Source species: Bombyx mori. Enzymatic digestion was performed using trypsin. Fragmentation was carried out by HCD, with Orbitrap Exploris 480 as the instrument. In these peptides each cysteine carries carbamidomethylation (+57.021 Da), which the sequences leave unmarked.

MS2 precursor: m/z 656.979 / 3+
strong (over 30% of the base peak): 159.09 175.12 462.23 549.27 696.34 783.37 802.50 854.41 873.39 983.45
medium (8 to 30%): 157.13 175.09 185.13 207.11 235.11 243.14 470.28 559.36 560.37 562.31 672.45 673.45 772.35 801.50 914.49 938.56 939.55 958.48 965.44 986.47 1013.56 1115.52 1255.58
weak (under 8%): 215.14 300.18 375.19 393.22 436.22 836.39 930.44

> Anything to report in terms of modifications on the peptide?
Yes, as follows: deamidation on N7.

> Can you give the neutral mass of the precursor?
1967.915 Da, the result of (m/z minus 1.00728) times 3.

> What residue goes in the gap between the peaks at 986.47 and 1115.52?
A gap of 129.05 fits glutamate (E), residue mass 129.04.

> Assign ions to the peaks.
175.12 is y1, 462.23 is y4, 549.27 is y5, 696.34 is y6, 783.37 is y7, 854.41 is y8, 983.45 is y9, 772.35 is b7, 873.39 is b8, 986.47 is b9, 1115.52 is b10, 836.39 is y8-H2O, 965.44 is y9-H2O, 1255.58 is b12-H2O, 958.48 is a9, 207.11 is internal-SF-CO, 215.14 is internal-TI, 235.11 is internal-SF, 243.14 is internal-IE, 159.09 is imm W

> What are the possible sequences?
* GGAWERN(deam)TIEASFSSAER | 90%

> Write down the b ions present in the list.
b7, b8, b9 and b10.

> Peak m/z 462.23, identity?
m/z 462.23 is y4: the last 4 residues (SAER), charge 1+.

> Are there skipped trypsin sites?
1, after R6.